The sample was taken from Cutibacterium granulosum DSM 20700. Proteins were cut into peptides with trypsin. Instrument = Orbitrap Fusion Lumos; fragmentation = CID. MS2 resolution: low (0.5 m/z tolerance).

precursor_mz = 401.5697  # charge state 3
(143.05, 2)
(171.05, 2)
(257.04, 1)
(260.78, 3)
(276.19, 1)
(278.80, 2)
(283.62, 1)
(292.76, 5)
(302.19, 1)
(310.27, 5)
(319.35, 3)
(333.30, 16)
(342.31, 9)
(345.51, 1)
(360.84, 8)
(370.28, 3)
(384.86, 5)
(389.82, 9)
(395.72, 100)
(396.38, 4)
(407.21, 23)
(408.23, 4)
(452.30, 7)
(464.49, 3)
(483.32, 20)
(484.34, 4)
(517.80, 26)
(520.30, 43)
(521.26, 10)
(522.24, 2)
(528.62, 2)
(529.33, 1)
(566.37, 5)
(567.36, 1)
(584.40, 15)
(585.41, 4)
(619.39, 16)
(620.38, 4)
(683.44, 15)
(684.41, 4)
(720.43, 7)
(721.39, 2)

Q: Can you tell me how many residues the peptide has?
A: 11 amino acid residues.

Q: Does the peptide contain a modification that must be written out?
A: No.

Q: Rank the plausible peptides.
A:
1. RGVGLTVLMEK: 99%

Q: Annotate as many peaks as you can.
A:
* 260.78 = y4²⁺
* 276.19 = y2
* 292.76 = b6²⁺
* 310.27 = y5²⁺
* 333.30 = b7-H2O²⁺
* 342.31 = b7²⁺
* 360.84 = y6²⁺
* 370.28 = b4
* 389.82 = b8-H2O²⁺
* 395.72 = precursor-H2O³⁺
* 407.21 = y3
* 464.49 = b9²⁺
* 483.32 = b5
* 484.34 = b5 isotope
* 520.30 = y4
* 521.26 = y4 isotope
* 566.37 = b6-H2O
* 584.40 = b6
* 585.41 = b6 isotope
* 619.39 = y5
* 620.38 = y5 isotope
* 683.44 = b7
* 684.41 = b7 isotope
* 720.43 = y6
* 721.39 = y6 isotope

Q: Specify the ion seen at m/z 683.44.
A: Peak m/z 683.44 -> b7: the first 7 residues (RGVGLTV), charge 1+.

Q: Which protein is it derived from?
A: Dihydroxyacetone kinase (H641_05798, U1FBH0), residues 150 to 160; the same sequence is also encoded elsewhere (other genes: 1).